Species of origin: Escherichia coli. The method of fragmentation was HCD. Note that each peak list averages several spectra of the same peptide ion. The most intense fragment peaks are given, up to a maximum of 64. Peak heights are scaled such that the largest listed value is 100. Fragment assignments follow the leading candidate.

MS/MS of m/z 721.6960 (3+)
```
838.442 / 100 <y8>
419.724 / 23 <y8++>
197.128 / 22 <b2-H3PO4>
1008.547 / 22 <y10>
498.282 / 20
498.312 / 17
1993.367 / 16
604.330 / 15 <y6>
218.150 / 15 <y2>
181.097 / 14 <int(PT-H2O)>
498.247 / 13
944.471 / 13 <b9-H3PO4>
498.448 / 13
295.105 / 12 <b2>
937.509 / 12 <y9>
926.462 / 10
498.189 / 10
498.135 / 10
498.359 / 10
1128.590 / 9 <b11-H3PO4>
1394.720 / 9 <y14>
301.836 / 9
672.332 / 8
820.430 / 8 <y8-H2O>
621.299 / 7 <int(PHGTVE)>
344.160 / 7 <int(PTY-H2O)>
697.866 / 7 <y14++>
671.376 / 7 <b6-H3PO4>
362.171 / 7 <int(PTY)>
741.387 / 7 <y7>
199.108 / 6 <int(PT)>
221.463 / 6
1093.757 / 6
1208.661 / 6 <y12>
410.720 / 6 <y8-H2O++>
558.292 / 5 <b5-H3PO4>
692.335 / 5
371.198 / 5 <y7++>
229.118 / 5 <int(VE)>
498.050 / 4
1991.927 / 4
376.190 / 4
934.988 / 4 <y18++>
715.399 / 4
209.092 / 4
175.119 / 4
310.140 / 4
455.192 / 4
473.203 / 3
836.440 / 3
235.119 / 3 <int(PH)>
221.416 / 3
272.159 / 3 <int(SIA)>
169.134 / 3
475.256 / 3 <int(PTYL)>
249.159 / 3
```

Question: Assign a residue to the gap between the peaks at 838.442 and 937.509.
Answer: A difference of 99.067 is observed; it matches valine (V), residue mass 99.068.

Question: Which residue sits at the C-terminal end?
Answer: Residue: lysine (K).

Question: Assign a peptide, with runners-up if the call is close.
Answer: LT[+79.9663]PTYLGESIAVPHGTVEAK
Estimated confidence: 98%
Alternatives: n/a

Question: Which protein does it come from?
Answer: PTS system mannitol-specific EIICBA component (mtlA, P00550), residues 541 to 560.

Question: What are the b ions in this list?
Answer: b2.

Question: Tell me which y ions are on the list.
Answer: y2, y6, y7, y8, y9, y10, y12, y14 and y18.

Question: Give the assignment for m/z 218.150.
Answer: The ion y2 gives the peak at m/z 218.150; it corresponds to the last 2 residues (AK), charge 1+.